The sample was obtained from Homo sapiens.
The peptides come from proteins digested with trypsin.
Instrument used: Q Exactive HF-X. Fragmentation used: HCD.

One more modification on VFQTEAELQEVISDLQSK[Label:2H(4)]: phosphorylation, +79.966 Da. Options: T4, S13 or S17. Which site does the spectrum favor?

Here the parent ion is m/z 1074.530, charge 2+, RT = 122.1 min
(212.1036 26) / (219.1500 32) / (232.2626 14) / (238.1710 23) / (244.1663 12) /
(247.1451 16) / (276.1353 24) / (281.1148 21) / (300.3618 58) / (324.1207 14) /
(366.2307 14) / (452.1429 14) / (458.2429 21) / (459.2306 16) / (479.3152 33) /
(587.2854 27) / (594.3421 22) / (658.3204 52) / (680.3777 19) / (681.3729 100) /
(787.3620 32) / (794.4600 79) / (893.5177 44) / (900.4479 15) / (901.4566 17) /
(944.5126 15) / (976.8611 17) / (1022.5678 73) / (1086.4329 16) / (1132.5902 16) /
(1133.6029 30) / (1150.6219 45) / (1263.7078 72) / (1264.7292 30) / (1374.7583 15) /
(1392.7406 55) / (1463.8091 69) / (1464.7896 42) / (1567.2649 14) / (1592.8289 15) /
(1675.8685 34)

Judged by y_6 at 681.3729, y_7 at 794.4600 and y_9 at 1022.5678, the fit is to T4 and not to S13. Checked against y_6 at 681.3729, y_7 at 794.4600 and y_9 at 1022.5678: T4 fits, no fit for S17. The peptide is VFQT[Phospho]EAELQEVISDLQSK[Label:2H(4)], with the modification on T4.

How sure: firm, 99%
Peak identities:
mz,ion
681.37,y_6
794.46,y_7
1022.57,y_9
1263.71,y_11
1463.81,y_13
1392.74,y_12
658.32,b_6-H3PO4
1150.62,y_10
893.52,y_8
1675.87,y_15-H3PO4
479.32,y_4
787.36,b_7-H3PO4
219.15,a_2
1133.60,y_10-NH3
587.29,b_5-H3PO4
276.14,FQ internal
238.17,y_2
594.34,y_5
458.24,b_4-H3PO4
247.15,b_2
1592.83,y_14
900.45,b_8-H3PO4
1374.76,y_12-H2O
366.23,y_3